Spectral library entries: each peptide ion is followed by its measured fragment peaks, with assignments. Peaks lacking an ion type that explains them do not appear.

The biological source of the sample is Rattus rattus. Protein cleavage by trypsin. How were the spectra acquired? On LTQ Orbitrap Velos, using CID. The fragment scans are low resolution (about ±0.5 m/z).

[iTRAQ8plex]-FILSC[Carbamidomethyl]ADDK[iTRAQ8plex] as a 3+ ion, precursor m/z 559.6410
pic 339.83 intensité 208 [b3²⁺]
pic 374.37 intensité 101 [b4-H2O²⁺]
pic 383.16 intensité 208 [b4²⁺]
pic 451.39 intensité 602 [y1]
pic 456.87 intensité 299 [y5²⁺]
pic 491.16 intensité 77 [y6-H2O²⁺]
pic 498.90 intensité 109 [b6²⁺]
pic 500.37 intensité 372 [y6²⁺]
pic 565.40 intensité 554 [b2]
pic 566.38 intensité 521 [y2]
pic 613.61 intensité 131 [y8²⁺]
pic 663.42 intensité 142 [y3-H2O]
pic 678.41 intensité 882 [b3]
pic 679.53 intensité 165 [b3 isotope]
pic 681.42 intensité 1000 [y3]
pic 682.43 intensité 177 [y3 isotope]
pic 752.47 intensité 408 [y4]
pic 753.48 intensité 102 [y4 isotope]
pic 765.54 intensité 249 [b4]
pic 766.58 intensité 74 [b4 isotope]
pic 912.51 intensité 84 [y5]
pic 925.59 intensité 162 [b5]
pic 999.51 intensité 67 [y6]
Match probability: 0.99